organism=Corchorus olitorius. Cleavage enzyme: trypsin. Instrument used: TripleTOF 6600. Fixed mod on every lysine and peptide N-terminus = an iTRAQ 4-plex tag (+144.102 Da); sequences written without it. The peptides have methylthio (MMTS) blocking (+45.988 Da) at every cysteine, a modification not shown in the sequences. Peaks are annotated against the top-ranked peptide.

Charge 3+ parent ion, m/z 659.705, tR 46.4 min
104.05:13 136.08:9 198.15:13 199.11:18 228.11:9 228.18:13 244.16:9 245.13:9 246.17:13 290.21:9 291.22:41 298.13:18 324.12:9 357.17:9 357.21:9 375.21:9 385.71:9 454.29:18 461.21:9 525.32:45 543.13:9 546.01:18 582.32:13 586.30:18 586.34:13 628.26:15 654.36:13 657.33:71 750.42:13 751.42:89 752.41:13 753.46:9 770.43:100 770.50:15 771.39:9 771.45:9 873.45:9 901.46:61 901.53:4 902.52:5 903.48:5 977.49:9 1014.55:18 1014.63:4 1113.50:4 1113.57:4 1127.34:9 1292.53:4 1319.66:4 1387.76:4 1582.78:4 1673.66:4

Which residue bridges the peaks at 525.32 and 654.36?
A gap of 129.04 fits glutamate (E), residue mass 129.04.

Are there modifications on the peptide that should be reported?
Negative.

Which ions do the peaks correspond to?
b6 (770.43), y5 (751.42), b5 (657.33), b7 (901.46), y3 (525.32), y1 (291.22), y2 (454.29), b4 (586.30), b8 (1014.55), imm(M) (104.05), y4 (654.36), b6-18 (752.41), int. PEAY (461.21)

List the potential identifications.
TPNEALMILVPEAYK [very strong, 99%]

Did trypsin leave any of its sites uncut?
The peptide contains none.

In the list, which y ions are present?
y1, y2, y3, y4 and y5.